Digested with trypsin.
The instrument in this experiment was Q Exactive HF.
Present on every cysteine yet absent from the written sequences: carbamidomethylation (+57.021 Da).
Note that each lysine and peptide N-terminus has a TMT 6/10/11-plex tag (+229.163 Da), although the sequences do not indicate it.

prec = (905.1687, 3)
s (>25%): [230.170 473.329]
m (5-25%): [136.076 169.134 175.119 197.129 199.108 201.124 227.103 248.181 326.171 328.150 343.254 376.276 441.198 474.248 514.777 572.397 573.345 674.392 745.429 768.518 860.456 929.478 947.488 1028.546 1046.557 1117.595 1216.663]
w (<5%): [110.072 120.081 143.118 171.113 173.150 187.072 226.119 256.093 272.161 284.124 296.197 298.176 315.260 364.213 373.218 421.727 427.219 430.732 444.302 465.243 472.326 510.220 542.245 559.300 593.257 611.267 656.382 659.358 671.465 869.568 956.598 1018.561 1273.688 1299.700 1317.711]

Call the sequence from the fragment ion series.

A neutral mass of 2712.484 Da follows from the precursor at m/z 905.1687 with charge 3+.

y-ion ladder, read starting at the C-terminus, from H2O plus a proton (19.018):
y1 376.276: +357.258 = K(+229.16)
y2 473.329: +97.053 = P
y3 572.397: +99.068 = V
y4 671.465: +99.068 = V
y5 768.518: +97.053 = P
y6 869.568: +101.050 = T
y7 956.598: +87.030 = S
MH+ - last y ion: 1756.89 = a gap (residues unknown)

Stepping through the b ions from the N-terminus, beginning from a proton (1.007):
b1 343.254: +342.247 = L/I with the terminal +229.16
b2 444.302: +101.048 = T
b3 573.345: +129.043 = E
b4 674.392: +101.047 = T
b5 745.429: +71.037 = A
b6 860.456: +115.027 = D
b7 947.488: +87.032 = S
b8 1046.557: +99.069 = V
b9 1117.595: +71.038 = A
b10 1216.663: +99.068 = V
b11 1317.711: +101.048 = T

From b 1317.711, y 956.598 and the neutral mass: 440.19 = a gap (residues unknown)

Combined: LTETADSVAVT[440.19]STPVVPK. These steps give only the mass of each gap. L stands for leucine or isoleucine, which have the same mass.

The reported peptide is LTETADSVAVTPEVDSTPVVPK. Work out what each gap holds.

- PEVD: calculated 440.191, observed 440.19
Its calculated mass is 2712.484 Da, and the precursor gives 2712.484.

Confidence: very strong, 99%
Ion assignments:
mz,ion
376.276,y(1) +K
473.329,y(2) +P
572.397,y(3) +V
671.465,y(4) +V
768.518,y(5) +P
869.568,y(6) +T
956.598,y(7) +S
343.254,b(1) +L
444.302,b(2) +T
573.345,b(3) +E
674.392,b(4) +T
745.429,b(5) +A
860.456,b(6) +D
947.488,b(7) +S
1046.557,b(8) +V
1117.595,b(9) +A
1216.663,b(10) +V
1317.711,b(11) +T
656.382,b(4)-H2O
929.478,b(7)-H2O
1028.546,b(8)-H2O
1299.700,b(11)-H2O
315.260,a(1)
1018.561,a(8)
143.118,VA-CO internal
169.134,PV-CO internal
171.113,VA internal
187.072,AD internal
197.129,PV internal
199.108,TP internal
201.124,VT internal
227.103,PE internal
272.161,AVT internal
296.197,PVV internal
298.176,VTP internal
326.171,PEV internal
328.150,TPE internal
427.219,VTPE internal
441.198,PEVD internal
230.170,cleaved tag